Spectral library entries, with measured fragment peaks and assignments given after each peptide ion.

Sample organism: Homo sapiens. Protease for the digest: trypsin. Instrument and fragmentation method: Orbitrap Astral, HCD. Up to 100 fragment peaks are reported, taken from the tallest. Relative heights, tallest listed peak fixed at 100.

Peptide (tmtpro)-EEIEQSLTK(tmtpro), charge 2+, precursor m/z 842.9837
110.071 19
115.086 7
120.079 6
136.077 7
175.120 12
176.159 11
179.170 16
227.139 6
230.169 39
232.177 7
233.180 38
264.099 6
274.125 6
289.185 8
295.094 10
305.215 53 cleaved tag
318.146 9
323.226 18
327.131 13
354.163 6
388.285 13
392.230 19
406.265 12 a1
412.222 7
429.162 7
434.257 68 b1
443.279 6
451.319 78 y1
457.260 11
465.734 7
476.297 8
481.739 8
505.313 9
515.296 10
520.314 6
535.304 12 a2
552.368 40 y2
559.759 7
561.780 9
563.299 77 b2
564.286 14
567.323 6
590.368 6
606.331 6
627.359 7
632.847 7
648.388 21 a3
649.715 9
650.810 7
651.374 7
665.451 29 y3
676.381 33 b3
701.382 6
707.334 6
725.442 6
752.485 28 y4
782.408 11
805.426 100 b4
807.969 8
815.692 16
820.451 6
833.935 10
862.495 6
862.542 15 y5-H2O
863.525 9 y5-NH3
864.403 10
880.550 33 y5
883.948 7
884.096 14
905.484 11 a5
933.488 48 b5
982.425 11
992.516 6 a6
995.552 9
1002.497 13 b6-H2O
1009.584 32 y6
1020.511 43 b6
1030.504 7
1053.453 8
1090.995 10
1103.883 9
1133.600 19 b7
1233.703 10 y8-H2O
1234.643 8 b8
1251.706 8 y8
1337.655 6
1380.747 21
1415.728 6
1435.785 7
1455.795 9
1467.669 7
1510.820 11
1511.892 9
1522.828 11
1523.835 38
1527.667 7
1527.831 44
1529.842 39
1530.752 8
1552.760 7
Posterior probability: 0.99